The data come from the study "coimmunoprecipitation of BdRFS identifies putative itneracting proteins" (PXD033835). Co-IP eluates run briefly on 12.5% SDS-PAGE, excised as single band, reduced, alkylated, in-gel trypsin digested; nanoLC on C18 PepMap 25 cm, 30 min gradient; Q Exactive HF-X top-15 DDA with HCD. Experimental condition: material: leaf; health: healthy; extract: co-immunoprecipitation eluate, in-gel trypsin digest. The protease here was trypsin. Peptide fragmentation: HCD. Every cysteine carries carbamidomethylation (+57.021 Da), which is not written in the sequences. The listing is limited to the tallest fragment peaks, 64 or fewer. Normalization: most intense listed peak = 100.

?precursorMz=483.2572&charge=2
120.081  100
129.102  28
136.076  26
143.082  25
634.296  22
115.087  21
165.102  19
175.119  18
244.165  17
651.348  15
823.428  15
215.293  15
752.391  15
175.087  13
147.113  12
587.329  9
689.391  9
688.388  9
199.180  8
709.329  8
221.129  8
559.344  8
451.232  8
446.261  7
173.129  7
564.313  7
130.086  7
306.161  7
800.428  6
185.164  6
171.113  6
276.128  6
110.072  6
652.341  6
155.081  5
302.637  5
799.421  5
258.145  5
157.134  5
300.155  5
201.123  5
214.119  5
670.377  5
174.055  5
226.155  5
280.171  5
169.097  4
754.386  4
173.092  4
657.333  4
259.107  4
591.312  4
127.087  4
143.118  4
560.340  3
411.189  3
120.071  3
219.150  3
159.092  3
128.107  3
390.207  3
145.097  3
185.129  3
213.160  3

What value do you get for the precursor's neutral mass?
By the relation M = (m/z − 1.00728) × 2, M is 964.500 Da.

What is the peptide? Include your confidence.
* AAATSLFER	confident, 99%

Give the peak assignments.
120.081 F immonium; 143.082 b2; 115.087 a2; 175.119 y1; 651.348 y5; 823.428 y7; 752.391 y6; 451.232 y3; 564.313 y4; 214.119 b3